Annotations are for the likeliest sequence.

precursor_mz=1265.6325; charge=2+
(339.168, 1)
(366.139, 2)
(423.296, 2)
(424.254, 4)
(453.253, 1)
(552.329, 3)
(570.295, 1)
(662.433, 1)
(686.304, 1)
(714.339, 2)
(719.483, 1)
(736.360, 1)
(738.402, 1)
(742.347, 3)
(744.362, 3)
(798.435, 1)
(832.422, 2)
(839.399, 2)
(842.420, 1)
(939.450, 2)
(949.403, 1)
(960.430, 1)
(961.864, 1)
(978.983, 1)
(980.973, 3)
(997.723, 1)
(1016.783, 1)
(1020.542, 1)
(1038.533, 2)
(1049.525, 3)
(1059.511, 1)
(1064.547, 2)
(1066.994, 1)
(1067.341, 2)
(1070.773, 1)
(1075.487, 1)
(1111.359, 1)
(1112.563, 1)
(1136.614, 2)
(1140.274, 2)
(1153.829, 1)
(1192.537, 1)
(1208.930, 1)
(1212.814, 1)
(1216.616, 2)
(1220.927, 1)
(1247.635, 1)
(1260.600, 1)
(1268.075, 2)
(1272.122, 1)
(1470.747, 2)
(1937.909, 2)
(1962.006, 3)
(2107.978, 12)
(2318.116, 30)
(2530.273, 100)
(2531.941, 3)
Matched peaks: {"int(PP[Oxidation]GA)": 339.168, "b4+": 423.296, "y7+": 742.347, "y20+": 1937.909, "y22+": 2107.978, "y24+": 2318.116, "precursor+": 2530.273}
Best hit: IVPLP[Oxidation]GPP[Oxidation]GAEGLP[Oxidation]GSPGFP[Oxidation]GPQGDR (very low); or IVPLP[Oxidation]GPP[Oxidation]GAEGLPGSP[Oxidation]GFP[Oxidation]GPQGDR (very low); or IVPLP[Oxidation]GPPGAEGLP[Oxidation]GSP[Oxidation]GFP[Oxidation]GPQGDR (very low)

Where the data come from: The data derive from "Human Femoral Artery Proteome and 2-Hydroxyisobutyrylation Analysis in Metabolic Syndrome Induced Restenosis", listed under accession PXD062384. Species: Homo sapiens. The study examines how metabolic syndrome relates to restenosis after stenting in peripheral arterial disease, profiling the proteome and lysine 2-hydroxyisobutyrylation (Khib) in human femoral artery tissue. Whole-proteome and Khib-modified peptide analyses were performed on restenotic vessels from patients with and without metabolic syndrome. The proteins were cleaved with trypsin. Instrument for these spectra: timsTOF Pro. These are deconvoluted peaks, so an ion of higher charge, the precursor included, can appear at its 1+ m/z.